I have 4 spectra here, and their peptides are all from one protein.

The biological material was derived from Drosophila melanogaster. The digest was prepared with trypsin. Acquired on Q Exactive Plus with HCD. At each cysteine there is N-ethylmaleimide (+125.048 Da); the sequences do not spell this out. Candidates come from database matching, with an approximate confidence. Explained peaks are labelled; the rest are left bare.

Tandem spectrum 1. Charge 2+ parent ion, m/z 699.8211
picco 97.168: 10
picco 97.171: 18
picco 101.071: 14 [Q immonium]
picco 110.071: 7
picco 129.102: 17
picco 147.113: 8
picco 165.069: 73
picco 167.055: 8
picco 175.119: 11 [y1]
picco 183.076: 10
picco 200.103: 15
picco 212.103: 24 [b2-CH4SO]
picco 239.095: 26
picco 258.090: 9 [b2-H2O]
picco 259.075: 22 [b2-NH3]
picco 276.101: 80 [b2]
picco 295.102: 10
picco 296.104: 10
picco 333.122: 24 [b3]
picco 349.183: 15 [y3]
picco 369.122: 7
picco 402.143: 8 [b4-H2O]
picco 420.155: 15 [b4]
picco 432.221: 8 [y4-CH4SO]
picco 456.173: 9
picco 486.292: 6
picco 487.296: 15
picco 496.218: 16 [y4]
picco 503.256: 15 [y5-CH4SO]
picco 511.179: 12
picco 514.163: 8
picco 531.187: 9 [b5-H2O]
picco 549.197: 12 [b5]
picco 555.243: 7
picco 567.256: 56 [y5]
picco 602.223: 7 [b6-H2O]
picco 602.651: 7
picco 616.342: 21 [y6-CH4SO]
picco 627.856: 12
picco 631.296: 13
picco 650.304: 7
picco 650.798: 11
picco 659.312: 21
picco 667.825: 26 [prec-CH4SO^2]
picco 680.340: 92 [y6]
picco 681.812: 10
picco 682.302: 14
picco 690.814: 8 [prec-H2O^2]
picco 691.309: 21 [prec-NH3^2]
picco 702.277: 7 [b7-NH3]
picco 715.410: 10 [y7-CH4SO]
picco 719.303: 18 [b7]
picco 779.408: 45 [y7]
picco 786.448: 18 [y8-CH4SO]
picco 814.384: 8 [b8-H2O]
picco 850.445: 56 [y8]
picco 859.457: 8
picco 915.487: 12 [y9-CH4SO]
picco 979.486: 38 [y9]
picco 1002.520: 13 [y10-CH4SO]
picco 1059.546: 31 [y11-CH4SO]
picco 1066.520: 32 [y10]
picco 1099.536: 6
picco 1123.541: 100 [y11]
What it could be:
  M[+15.9949]QGSEAVLAM[+15.9949]SSR (0.99)

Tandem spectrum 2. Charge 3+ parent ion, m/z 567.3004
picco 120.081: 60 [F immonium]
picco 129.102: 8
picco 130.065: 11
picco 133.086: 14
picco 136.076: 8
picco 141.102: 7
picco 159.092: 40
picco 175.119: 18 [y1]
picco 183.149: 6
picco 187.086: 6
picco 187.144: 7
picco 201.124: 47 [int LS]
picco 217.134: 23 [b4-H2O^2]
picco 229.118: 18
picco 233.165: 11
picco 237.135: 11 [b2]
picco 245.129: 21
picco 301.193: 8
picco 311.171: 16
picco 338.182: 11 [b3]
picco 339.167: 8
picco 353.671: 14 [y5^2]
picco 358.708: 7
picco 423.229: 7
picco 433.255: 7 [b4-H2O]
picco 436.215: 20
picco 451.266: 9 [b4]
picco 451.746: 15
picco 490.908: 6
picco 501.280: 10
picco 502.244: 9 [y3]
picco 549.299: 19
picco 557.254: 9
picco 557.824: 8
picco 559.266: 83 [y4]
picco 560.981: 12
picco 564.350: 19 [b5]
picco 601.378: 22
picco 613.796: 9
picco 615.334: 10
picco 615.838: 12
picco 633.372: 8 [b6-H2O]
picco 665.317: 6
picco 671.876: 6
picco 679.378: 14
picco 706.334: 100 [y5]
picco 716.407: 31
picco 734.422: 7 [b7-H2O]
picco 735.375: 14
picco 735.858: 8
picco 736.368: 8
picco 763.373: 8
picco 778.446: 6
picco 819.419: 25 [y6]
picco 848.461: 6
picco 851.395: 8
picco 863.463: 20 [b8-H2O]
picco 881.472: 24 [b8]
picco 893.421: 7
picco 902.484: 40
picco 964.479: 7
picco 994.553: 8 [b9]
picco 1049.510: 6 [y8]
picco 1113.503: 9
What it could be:
  VHTLLSTEIFGCVR (0.99)

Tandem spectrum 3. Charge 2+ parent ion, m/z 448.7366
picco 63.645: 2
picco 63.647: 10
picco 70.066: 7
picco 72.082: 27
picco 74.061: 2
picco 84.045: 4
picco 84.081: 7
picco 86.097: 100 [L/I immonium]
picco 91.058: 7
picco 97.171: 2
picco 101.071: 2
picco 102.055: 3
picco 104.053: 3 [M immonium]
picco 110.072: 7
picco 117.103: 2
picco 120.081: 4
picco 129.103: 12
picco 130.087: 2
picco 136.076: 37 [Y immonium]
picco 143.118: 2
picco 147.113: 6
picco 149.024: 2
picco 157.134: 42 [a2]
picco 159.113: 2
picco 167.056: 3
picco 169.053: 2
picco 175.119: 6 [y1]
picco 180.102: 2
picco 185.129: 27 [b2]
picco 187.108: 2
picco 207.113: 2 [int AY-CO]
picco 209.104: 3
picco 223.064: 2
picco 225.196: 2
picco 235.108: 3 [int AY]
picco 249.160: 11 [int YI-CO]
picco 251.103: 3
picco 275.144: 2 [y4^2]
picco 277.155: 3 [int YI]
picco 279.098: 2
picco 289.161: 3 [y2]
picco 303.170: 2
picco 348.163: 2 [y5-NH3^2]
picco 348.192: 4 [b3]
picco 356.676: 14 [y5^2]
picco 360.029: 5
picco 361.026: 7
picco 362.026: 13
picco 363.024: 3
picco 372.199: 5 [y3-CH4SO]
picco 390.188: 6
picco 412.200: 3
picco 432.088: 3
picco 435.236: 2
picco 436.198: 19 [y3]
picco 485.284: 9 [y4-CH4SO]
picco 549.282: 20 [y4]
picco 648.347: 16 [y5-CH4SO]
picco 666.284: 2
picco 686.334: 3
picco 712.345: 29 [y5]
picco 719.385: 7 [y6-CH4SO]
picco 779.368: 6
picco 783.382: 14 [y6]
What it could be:
  LAYIM[+15.9949]NR (0.99)

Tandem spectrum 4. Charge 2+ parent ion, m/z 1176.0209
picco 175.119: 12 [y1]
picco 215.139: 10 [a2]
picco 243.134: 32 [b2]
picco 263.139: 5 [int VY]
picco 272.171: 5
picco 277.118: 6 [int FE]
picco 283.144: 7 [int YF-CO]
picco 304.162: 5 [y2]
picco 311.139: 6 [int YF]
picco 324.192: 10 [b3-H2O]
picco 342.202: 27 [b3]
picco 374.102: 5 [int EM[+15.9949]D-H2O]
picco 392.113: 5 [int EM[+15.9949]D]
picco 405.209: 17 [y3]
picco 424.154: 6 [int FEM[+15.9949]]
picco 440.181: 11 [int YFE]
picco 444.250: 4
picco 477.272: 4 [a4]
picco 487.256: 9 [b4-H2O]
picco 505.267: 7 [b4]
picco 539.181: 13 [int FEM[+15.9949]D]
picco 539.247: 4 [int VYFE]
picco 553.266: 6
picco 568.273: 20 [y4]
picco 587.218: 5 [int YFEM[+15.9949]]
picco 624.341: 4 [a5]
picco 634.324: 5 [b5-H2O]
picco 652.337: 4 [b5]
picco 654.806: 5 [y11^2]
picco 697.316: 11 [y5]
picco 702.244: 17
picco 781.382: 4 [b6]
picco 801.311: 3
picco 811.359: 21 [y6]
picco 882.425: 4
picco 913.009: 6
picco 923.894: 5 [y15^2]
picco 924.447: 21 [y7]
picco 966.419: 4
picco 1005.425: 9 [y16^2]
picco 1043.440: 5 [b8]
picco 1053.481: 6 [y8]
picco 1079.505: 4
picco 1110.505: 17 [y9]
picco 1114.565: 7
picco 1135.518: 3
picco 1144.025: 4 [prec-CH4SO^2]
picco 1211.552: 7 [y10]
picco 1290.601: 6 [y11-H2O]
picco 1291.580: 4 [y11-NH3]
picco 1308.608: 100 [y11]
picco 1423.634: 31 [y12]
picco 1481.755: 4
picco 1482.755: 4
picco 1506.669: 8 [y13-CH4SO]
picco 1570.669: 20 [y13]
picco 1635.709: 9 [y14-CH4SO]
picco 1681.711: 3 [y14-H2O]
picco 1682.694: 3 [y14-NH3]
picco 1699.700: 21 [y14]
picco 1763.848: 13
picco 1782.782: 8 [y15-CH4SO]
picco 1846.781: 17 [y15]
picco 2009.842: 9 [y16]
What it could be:
  ELVYFEM[+15.9949]DPTGELNEYTER (0.99)

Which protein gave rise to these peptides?
Splicing factor 3B subunit 3 (Sf3b3, Q9W0M7).

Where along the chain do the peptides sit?
VHTLLSTEIFGCVR (50-63), LAYIMNR (140-146), ELVYFEMDPTGELNEYTER (562-580), MQGSEAVLAMSSR (715-727).

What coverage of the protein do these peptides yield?
53 of 1227 residues, which is 4%.